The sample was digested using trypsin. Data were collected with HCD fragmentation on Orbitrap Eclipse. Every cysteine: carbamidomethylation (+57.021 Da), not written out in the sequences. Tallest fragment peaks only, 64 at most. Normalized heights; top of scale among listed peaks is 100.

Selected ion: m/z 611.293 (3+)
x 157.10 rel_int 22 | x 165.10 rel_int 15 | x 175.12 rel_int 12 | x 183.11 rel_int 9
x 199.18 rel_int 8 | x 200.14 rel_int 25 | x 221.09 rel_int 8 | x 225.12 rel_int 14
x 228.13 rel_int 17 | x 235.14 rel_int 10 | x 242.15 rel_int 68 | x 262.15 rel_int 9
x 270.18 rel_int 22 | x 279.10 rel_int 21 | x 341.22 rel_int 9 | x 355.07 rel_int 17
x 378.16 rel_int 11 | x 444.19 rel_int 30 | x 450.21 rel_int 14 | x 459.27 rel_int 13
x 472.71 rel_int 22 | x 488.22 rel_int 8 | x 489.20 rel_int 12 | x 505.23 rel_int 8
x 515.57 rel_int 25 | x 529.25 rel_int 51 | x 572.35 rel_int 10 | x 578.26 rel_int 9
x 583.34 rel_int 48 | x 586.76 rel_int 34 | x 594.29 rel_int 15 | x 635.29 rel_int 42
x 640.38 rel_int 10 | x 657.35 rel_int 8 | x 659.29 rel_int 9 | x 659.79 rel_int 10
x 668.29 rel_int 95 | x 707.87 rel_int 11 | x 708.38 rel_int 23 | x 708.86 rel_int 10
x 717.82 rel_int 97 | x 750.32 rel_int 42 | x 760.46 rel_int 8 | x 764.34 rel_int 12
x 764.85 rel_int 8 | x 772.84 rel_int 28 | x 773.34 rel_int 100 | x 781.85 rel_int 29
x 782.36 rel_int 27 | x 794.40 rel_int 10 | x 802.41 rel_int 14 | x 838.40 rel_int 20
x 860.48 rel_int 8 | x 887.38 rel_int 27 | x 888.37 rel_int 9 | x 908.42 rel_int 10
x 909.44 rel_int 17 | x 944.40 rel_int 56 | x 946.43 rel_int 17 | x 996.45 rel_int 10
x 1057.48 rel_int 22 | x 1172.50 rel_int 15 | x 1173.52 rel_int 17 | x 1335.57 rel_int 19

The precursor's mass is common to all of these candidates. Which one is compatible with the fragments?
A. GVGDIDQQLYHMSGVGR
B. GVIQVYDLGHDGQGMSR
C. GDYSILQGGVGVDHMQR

B fits best. b and y ions matched to peaks: 3 for A, 20 for B and 1 for C.

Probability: 99%
Assigned peaks: y1 +R 175.12 | y2 +S 262.15 | y4 +GM 450.21 | y6 +GQ 635.29 | y7 +D 750.32 | y8 +H 887.38 | y8++ 444.19 | y9 +G 944.40 | y9++ 472.71 | y10 +L 1057.48 | y10++ 529.25 | y11 +D 1172.50 | y11++ 586.76 | y12 +Y 1335.57 | y12++ 668.29 | y13++ +V 717.82 | y14++ +Q 781.85 | y15++ +I 838.40 | b2 +GV 157.10 | b3 +I 270.18 | y12-H2O++ 659.29 | y14-H2O++ 772.84 | y14-NH3++ 773.34 | internal QV-CO 200.14 | internal QV 228.13 | internal IQ 242.15 | internal YD 279.10 | internal VIQ 341.22 | internal VYD 378.16